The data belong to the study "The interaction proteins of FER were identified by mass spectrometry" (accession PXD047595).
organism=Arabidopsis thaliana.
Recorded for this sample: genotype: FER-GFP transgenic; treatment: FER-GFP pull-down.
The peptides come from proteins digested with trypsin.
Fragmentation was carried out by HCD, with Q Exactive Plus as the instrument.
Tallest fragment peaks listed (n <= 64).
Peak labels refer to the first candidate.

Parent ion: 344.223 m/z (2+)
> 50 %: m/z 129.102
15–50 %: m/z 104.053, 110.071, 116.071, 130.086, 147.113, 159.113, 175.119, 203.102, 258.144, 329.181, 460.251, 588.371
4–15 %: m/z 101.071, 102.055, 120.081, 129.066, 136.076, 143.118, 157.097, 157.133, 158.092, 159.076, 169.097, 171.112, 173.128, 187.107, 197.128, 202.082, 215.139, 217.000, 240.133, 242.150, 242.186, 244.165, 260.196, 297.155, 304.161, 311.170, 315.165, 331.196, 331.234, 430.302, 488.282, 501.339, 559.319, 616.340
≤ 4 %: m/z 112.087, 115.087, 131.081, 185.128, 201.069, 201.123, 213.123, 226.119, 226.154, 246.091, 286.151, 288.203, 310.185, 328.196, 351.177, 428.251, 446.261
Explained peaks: {"y1 +K": 147.113, "y2 +I": 260.196, "y3 +A": 331.234, "y4 +V": 430.302, "y5 +A": 501.339, "y6 +S": 588.371, "b2 +VS": 187.107, "b3 +A": 258.144, "b5 +VA": 428.251, "y1-H2O": 129.102, "y1-NH3": 130.086, "y2-H2O": 242.186, "b2-H2O": 169.097, "b3-H2O": 240.133, "a2": 159.113, "int. AVA": 242.150, "int. SAVA": 329.181}
Interpretation: VSAVAIK
How sure: strong
Elemental formula: C31H58N8O9
Monoisotopic mass: 686.4327 Da
Share of listed intensity explained: 46%
Measured neutral mass: 686.431 Da
Peptide ends: one end was not made by the enzyme
Order not shown by the fragments: none